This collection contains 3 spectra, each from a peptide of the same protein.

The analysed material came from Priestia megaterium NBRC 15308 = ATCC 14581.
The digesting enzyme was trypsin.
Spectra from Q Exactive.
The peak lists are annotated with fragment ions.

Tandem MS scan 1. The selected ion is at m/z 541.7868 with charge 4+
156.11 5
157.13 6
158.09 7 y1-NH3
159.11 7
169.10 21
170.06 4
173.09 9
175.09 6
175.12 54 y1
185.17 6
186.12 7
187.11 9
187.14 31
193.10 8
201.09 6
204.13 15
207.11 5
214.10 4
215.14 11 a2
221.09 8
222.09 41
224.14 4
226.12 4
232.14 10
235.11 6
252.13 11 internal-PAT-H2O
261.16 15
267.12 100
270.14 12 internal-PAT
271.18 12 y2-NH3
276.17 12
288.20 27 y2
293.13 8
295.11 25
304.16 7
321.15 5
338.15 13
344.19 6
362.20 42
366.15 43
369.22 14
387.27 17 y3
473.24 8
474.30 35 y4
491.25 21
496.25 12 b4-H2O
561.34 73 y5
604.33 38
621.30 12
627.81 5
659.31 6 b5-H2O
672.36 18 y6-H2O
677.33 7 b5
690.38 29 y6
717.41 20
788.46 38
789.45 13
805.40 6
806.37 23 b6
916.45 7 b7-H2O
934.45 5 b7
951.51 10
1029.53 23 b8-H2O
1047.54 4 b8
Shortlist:
- ELDRYEKIPATSAESSVIR: secure, 99%
Likely also present: MYAIIETGGK, charge 2, m/z 541.78; its peaks: 204.13 [y2], 261.16 [y3], 295.11 [b2], 362.20 [y4], 366.15 [b3], 491.25 [y5], 604.33 [y6], 717.41 [y7], 951.51 [y9]

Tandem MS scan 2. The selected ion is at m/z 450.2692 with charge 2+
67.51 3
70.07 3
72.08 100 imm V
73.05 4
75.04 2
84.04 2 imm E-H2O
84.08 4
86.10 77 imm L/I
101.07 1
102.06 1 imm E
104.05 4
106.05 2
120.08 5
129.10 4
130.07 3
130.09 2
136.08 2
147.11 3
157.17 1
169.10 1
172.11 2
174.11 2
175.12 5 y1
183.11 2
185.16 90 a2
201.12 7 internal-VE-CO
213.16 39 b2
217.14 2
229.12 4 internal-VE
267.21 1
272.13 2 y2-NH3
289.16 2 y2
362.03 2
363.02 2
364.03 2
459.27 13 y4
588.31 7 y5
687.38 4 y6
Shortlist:
- VLVEGLNR: secure, 99%

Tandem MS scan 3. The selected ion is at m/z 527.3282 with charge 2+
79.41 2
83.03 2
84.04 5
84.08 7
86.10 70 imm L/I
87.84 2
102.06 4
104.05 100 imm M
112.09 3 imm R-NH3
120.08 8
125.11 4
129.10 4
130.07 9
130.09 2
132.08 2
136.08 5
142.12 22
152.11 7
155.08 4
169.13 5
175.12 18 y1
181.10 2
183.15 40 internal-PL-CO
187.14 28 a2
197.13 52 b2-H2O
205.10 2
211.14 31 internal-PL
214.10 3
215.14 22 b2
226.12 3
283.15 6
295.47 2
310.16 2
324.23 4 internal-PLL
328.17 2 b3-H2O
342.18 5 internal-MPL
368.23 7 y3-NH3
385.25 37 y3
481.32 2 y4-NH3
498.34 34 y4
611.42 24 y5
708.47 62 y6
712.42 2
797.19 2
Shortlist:
- LTMPLLPLR: secure, 99%

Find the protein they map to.
Lon protease (lon, A0A0B6ALU0).

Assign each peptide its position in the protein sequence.
LTMPLLPLR (7-15), VLVEGLNR (88-95), ELDRYEKIPATSAESSVIR (272-290).

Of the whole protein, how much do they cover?
The peptides include 36 of the 774 residues of the protein (5%).